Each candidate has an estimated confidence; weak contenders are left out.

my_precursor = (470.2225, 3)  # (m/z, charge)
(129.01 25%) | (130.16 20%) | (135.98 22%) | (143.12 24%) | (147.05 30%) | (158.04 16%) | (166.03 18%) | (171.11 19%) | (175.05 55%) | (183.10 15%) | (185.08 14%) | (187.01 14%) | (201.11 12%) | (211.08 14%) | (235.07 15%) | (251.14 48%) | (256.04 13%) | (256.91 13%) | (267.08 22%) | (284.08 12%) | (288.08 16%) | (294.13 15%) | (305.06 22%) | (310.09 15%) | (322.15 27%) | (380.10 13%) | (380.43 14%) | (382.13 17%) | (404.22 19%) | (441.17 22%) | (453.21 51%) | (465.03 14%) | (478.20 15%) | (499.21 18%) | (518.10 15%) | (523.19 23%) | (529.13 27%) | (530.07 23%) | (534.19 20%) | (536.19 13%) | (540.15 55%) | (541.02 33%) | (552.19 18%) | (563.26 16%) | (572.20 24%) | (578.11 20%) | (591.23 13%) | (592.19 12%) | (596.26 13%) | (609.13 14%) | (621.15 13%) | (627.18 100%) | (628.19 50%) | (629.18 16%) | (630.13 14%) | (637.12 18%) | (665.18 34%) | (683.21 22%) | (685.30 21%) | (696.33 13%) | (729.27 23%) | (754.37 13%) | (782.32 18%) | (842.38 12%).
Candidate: IHEDTSVSSMFR
Est. probability: 0.99
Could also be: none found
Modified residues: none
Chemical formula: C59H93N17O21S
Calculated mass: 1407.6453 Da
Mass error: +0.3 ppm
Intensity explained: 39%
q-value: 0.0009
Protein: Ribose-phosphate pyrophosphokinase (prs, Q118N3)
Residues: 319-330
Species: Trichodesmium erythraeum
Precursor neutral mass: 1407.646 Da
Assignments: 627.18 [y5] | 175.05 [y1] | 540.15 [y4] | 453.21 [y3] | 628.19 [y5 isotope] | 251.14 [b2] | 665.18 [b6-H2O] | 322.15 [y2] | 523.19 [y4-NH3] | 683.21 [b6] | 305.06 [y2-NH3] | 782.32 [b7] | 158.04 [y1-NH3] | 596.26 [b5] | 380.10 [b3]

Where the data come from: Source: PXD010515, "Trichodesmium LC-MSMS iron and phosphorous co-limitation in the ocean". organism=Trichodesmium erythraeum IMS101. Sample details: strain: IMS101. The protease used was trypsin. Instrument = Orbitrap Fusion. Low-resolution MS/MS; allow 0.5 m/z on fragment masses.